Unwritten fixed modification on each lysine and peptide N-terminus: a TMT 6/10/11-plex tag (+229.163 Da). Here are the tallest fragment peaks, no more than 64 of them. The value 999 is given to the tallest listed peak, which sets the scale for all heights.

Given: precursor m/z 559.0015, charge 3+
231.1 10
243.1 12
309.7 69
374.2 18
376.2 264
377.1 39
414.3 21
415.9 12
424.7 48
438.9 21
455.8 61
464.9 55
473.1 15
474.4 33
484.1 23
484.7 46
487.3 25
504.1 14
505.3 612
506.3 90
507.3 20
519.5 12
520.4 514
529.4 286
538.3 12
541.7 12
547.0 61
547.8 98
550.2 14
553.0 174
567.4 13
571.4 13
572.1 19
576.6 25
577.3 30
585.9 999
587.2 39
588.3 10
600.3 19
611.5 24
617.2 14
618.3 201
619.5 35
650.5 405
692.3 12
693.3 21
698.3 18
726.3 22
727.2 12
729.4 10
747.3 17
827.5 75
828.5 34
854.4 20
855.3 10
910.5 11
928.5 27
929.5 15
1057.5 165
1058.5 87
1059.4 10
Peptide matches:
1. IIELETEIEK (0.99)
Precursor mass error: -1.8 ppm | Explained intensity: 84% | Protein: Centrosomal P4.1-associated protein (CPAP, Q9HC77) | Protein positions: 910-919 | Species: Homo sapiens
Interpreted peaks: 309.7 [y3++], 376.2 [y1], 377.1 [y1 iso1], 414.3 [b5++], 424.7 [y5++], 455.8 [b6-H2O++], 464.9 [b6++], 487.3 [y2-H2O], 505.3 [y2], 506.3 [y2 iso1], 520.4 [b7-H2O++], 529.4 [b7++], 553.0 [precursor-H2O+++], 585.9 [b8++], 618.3 [y3], 619.5 [y3 iso1], 650.5 [b9++], 827.5 [b5], 828.5 [b5 iso1], 928.5 [b6], 929.5 [b6 iso1], 1057.5 [b7], 1058.5 [b7 iso1]

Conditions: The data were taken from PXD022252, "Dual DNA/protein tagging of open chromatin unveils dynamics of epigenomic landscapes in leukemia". The sample was taken from Homo sapiens. The sample: material: nuclear lysate; extract: streptavidin enrichment of biotin-tagged chromatin proteins. The sample was digested using trypsin. Instrument used: LTQ Orbitrap. Fragmentation used: CID. MS2 resolution: low (0.5 m/z tolerance).